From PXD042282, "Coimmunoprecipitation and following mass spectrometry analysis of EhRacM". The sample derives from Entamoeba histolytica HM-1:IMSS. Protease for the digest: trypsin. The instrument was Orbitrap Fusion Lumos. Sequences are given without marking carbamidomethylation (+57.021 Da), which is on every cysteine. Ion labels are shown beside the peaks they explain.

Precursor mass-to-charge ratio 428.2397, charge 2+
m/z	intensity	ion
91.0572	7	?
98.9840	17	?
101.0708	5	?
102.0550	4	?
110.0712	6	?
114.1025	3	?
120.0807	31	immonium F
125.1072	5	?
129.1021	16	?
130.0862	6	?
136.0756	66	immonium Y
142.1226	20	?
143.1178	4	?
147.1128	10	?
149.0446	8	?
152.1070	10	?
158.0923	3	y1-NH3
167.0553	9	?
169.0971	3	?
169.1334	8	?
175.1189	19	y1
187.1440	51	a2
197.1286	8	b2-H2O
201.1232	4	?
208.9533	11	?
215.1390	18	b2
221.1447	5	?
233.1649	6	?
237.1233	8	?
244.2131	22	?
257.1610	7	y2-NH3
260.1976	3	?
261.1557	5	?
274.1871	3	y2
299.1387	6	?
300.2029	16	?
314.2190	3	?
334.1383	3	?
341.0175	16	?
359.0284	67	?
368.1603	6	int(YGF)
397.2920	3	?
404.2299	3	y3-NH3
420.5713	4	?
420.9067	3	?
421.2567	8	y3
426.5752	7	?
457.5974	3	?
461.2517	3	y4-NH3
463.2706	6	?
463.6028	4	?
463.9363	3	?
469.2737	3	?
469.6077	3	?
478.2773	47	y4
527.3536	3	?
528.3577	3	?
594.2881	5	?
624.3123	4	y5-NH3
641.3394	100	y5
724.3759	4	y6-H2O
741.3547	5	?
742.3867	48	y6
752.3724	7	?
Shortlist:
  LTYGFVR (confidence 0.99)
Elemental formula: C41H62N10O10 | Error: -0.2 ppm | Matched intensity: 53% | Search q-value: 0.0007 | From protein: Zinc transporter, putative (EHI_069990, C4MA64) | Protein positions: 120-126 | Protein's organism: Entamoeba histolytica | Neutral mass: 854.465 Da